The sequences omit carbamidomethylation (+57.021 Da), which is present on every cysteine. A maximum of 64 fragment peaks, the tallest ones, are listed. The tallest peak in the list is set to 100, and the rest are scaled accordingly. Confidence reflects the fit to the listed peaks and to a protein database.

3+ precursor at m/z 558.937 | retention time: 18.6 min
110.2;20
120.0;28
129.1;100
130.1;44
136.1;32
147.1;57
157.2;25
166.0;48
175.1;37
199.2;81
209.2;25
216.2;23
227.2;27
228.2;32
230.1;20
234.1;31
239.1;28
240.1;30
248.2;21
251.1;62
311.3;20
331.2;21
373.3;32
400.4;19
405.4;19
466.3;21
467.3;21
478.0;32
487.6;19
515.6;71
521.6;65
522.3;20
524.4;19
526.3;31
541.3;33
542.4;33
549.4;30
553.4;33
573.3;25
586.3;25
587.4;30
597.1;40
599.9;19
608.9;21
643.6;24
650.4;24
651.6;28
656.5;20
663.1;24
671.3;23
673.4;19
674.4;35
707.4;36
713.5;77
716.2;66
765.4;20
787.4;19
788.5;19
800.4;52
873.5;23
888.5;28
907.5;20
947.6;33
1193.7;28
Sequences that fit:
  LLQQSGTFEEHEEK (prob. 99%)
Modifications: none | Molecular formula: C72H111N19O27 | Calculated mass: 1673.7897 Da | Explained intensity: 25% | Cleavages seen: 9 of 13 | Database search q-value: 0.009 | From protein: Large ribosomal subunit assembly factor BipA (bipA, P57508) | Residues the ladder does not order: S5-T7
What each peak is: 199.2: a2, 521.6: y13(3+), 147.1: y1, 800.4: y6, 597.1: y10(2+), 947.6: y7, 542.4: y4, 120.0: Imm-F, 227.2: b2, 209.2: b2-H2O, 671.3: y5, 110.2: Imm-H, 405.4: y3, 524.4: y4-H2O

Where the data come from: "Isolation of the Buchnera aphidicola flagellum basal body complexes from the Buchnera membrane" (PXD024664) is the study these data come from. Derived from Buchnera aphidicola str. APS (Acyrthosiphon pisum). Recorded for this sample: strain: APS (symbiont of Acyrthosiphon pisum); material: Buchnera cells isolated from pea aphids; host: Acyrthosiphon pisum line LSR1, 4th instar. Proteins were cut into peptides with trypsin. Run on Orbitrap Fusion. Expect fragment mass errors of up to 0.5 m/z.